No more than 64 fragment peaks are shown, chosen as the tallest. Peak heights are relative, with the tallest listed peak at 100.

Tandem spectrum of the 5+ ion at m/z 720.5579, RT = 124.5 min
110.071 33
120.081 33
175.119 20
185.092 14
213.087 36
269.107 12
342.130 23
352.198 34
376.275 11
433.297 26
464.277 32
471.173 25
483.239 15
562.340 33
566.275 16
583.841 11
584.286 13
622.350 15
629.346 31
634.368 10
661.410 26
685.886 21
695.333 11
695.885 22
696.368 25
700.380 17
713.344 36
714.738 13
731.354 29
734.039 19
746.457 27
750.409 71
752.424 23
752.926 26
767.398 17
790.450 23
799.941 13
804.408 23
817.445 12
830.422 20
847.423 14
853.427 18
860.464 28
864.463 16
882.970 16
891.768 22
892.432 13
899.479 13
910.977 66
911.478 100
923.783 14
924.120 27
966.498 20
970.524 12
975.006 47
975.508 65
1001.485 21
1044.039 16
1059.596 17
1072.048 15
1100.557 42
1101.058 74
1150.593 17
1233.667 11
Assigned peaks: y1 +R at 175.119; y5 at 634.368; y7 +PE at 860.464; y10++ +VQR at 622.350; y11++ +F at 695.885; y12++ +L at 752.424; y15++ +GME at 910.977; y16++ +Q at 975.006; y18++ +GH at 1072.048; y19++ +G at 1100.557; y19+++ at 734.039; y24+++ at 923.783; b3 +TIH at 352.198; b4 +M at 483.239; b5 +T at 584.286; b6 +F at 731.354; b7 +V at 830.422; y16-NH3++ at 966.498; b5-H2O at 566.275; b6-H2O at 713.344; internal-PDE at 342.130; internal-PDEE at 471.173; imm. H at 110.071; imm. F at 120.081; y12++ M+1 at 752.926; y15++ M+1 at 911.478; y24+++ M+1 at 924.120; y16++ M+1 at 975.508; y19++ M+1 at 1101.058
Best candidate: TIHMTFVPDEEVGGHQGMELFVQRPEFQALR (99%)
Modifications: none; Calculated mass: 3597.7497 Da; Error: +1.0 ppm; Intensity explained: 56%; Backbone bonds with an ion: 15 of 30; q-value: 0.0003; Protein's organism: Felis catus; Neutral mass: 3597.753 Da; Stretches of unproven order: T1-H3, P8-V12, G14-H15, G17-E19, V22-R24, P25-E26, F27-L30

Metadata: The specimen is from Felis catus. Tissue bead-beaten in RIPA, spiked with beta-lactoglobulin, reduced, alkylated, acetone precipitated, trypsin/Lys-C digested, TMT 6-plex labelled, pooled, RP and SCX cleaned; nanoLC-MS/MS on Orbitrap Fusion Lumos, three injections per TMT set. Sample details: material: kidney medulla. Proteins were cut into peptides with trypsin. Instrument used: Orbitrap Fusion Lumos.